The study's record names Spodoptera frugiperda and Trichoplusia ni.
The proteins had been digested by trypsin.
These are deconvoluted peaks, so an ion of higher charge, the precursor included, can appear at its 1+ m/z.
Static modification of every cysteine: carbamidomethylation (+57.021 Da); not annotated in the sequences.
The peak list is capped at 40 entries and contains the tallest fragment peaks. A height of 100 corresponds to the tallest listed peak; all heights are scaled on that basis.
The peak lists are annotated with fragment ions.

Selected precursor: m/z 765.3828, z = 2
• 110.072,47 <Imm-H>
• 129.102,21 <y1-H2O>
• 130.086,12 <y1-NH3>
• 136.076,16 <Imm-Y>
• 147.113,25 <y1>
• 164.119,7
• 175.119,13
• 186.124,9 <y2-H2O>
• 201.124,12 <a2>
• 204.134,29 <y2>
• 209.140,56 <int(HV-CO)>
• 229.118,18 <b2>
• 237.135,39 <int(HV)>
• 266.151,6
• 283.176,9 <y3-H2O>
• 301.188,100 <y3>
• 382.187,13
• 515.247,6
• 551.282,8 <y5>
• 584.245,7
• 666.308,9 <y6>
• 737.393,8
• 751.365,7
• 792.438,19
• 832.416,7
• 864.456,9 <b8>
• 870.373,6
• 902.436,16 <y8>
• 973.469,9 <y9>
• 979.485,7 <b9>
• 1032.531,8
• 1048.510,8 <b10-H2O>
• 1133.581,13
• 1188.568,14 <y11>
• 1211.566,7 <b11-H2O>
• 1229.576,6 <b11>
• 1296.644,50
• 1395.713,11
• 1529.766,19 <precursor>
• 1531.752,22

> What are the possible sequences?
1. LDITNAHVDSYPGK [0.99]

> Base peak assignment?
The ion observed at m/z 301.188 is y3. It represents the last 3 residues (PGK), charge 1+.

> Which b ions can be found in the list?
b2, b8, b9 and b11.

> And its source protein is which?
Protein 4.1 homolog isoform X1 (LOC118277426, A0A9R0DGM8, Spodoptera frugiperda), residues 1154 to 1167.